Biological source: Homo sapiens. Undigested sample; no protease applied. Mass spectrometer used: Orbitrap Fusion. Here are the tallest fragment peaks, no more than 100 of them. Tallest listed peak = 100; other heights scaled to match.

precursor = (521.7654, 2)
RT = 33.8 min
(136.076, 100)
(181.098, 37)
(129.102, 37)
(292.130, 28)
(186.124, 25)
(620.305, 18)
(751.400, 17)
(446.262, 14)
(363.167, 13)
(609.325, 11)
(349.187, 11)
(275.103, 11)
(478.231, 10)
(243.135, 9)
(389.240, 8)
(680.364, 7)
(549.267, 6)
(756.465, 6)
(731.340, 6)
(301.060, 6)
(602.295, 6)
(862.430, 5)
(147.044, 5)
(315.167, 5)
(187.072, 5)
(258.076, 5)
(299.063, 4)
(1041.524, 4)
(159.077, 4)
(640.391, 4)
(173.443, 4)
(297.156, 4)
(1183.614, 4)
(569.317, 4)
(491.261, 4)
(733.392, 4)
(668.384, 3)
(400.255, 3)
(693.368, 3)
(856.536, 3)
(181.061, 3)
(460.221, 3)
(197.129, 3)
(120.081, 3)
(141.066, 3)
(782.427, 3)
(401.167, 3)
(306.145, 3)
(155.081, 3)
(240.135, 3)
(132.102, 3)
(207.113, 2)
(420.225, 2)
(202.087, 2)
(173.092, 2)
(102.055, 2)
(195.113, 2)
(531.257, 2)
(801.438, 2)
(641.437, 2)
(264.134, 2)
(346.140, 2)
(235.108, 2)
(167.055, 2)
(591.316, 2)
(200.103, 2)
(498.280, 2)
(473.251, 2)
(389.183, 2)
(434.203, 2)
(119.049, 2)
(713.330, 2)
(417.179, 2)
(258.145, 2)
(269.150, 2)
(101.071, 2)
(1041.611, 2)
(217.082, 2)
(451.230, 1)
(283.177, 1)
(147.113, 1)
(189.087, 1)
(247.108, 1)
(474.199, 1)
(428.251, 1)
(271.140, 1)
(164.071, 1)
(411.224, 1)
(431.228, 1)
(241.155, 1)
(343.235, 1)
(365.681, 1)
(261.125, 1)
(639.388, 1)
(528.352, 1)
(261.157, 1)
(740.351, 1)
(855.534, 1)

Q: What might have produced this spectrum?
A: YQAAYGKEL
ID confidence: near certain

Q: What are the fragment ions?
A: 136.076 Y immonium, 292.130 b2, 186.124 internal-GK, 751.400 y7, 446.262 y4, 363.167 b3, 609.325 y5, 349.187 internal-YGK, 275.103 b2-NH3, 478.231 internal-YGKE, 243.135 y2-H2O, 389.240 y3, 680.364 y6, 862.430 y8-NH3, 315.167 internal-GKE, 297.156 internal-GKE-H2O, 733.392 y7-H2O, 306.145 internal-AAY, 240.135 internal-KE-H2O, 132.102 y1, 207.113 internal-AY-CO, 420.225 internal-AYGK, 102.055 E immonium, 264.134 a2, 346.140 b3-NH3, 235.108 internal-AY, 591.316 y5-H2O, 200.103 internal-QA, 434.203 b4, 417.179 b4-NH3, 258.145 internal-KE, 101.071 Q immonium, 428.251 y4-H2O, 271.140 internal-QAA, 431.228 y8-H2O 2+

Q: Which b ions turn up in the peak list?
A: b2, b3 and b4.

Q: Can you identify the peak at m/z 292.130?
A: The m/z 292.130 peak is b2, meaning the first 2 residues (YQ), charge 1+.

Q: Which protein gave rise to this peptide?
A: Annexin A3 (ANXA3, P12429), residues 60 to 68.